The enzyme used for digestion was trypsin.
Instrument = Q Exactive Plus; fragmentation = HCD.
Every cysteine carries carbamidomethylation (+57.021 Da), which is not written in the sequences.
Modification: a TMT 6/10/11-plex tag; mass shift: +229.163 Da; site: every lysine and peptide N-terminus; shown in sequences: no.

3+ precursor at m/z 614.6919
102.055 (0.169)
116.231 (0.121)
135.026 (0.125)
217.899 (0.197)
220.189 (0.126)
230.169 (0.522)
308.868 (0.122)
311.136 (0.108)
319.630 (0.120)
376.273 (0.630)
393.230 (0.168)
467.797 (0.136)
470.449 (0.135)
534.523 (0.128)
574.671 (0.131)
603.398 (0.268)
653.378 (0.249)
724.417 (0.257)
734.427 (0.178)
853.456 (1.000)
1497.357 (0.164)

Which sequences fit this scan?
* YFLAELAAMNIK, very high, 99%

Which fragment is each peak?
102.055 [imm E], 230.169 [cleaved tag], 376.273 [y1], 393.230 [b1], 603.398 [y3], 653.378 [b3], 724.417 [b4], 853.456 [b5]

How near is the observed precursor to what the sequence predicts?
Error in ppm: +0.6 (calculated m/z 614.6915).

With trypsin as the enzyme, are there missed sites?
No site was missed.

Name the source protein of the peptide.
DNA-directed RNA polymerase subunit beta (POLR1B, A0A1D5PW04), residues 1099 to 1110.